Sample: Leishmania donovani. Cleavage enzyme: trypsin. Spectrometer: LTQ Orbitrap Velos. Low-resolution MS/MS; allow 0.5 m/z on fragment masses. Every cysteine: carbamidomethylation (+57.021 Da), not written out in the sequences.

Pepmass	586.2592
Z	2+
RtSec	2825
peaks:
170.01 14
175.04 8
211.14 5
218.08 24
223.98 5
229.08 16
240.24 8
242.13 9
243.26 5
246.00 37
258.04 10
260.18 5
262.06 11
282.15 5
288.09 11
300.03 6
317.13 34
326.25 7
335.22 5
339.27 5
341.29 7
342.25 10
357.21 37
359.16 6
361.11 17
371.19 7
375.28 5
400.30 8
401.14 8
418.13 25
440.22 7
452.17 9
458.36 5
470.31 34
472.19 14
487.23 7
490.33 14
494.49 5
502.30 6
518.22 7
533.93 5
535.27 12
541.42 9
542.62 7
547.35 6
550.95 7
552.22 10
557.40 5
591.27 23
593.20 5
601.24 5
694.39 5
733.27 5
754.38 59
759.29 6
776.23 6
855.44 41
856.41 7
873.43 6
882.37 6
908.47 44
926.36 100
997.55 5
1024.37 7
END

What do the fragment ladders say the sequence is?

Converting the precursor at m/z 586.2592 (2+) to neutral mass gives 1170.504 Da.

y ions, from the C-terminus, starting at water plus a proton (19.018):
y1 175.04: +156.02 = R
y 361.11: +186.07 = a gap that fits W, or A + D, or E + G, or S + V (order open)
y 490.33: +129.22 = E
y 591.27: +100.94 = T
y 754.38: +163.11 = Y
y 855.44: +101.06 = T
y 926.36: +70.92 = A
From the final y ion to the whole peptide (MH+): 245.15 = a gap that fits M + N (order open)

b series (read from the N-terminus; start 1.007, a proton):
b2 246.00: +244.99 = a gap that fits M + N (order open)
b3 317.13: +71.13 = A
b4 418.13: +101.00 = T
b 997.55: +579.42 = an unresolved gap
Last b ion to whole peptide (MH+, less water): 155.95 = R

From these steps alone: <gap 244.99>ATYTE<gap 186.07>R.

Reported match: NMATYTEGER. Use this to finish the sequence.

- NM: calculated 245.083, observed 244.99
- GE: calculated 186.064, observed 186.07
Whole peptide: calculated 1170.498 Da, measured 1170.504.

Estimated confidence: confident, 99%
Interpreted peaks: y1 at 175.04, a2 at 218.08, b2-NH3 at 229.08, b2 at 246.00, b3-NH3 at 300.03, b3 at 317.13, y3 at 361.11, b4-H2O at 400.30, b4-NH3 at 401.14, b4 at 418.13, y4-H2O at 472.19, y4 at 490.33, y5 at 591.27, y6 at 754.38, y7 at 855.44, y7 M+1 at 856.41, y8 at 926.36, b9 at 997.55